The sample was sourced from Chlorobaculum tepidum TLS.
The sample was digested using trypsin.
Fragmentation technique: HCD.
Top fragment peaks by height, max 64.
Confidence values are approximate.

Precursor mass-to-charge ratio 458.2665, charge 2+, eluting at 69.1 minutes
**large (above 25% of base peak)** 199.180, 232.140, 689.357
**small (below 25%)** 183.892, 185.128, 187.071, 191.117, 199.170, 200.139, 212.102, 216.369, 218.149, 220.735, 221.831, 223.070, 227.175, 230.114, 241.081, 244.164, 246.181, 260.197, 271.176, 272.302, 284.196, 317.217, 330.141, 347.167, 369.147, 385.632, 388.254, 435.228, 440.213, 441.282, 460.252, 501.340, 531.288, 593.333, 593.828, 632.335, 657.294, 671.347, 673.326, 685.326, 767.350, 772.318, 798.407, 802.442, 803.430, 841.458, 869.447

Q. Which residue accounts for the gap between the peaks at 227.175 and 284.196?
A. The residue matching the gap of 57.021 is glycine (G), residue mass 57.021.

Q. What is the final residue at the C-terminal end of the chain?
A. Arginine, i.e. R.

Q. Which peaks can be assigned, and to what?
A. y2 +GR = 232.14, y3 +N(+0.98) = 347.17, y4 +L = 460.25, y5 +A = 531.29, y6 +T = 632.34, y7 +G = 689.36, y8 +I = 802.44, b2 +II = 227.18, b3 +G = 284.20, y3-NH3 = 330.14, y7-H2O = 671.35, a2 = 199.18, internal-AL = 185.13, internal-GTA-H2O = 212.10, internal-GTA = 230.11

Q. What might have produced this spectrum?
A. IIGTALN(+0.98)GR
Confidence: 99%
Next best: nothing close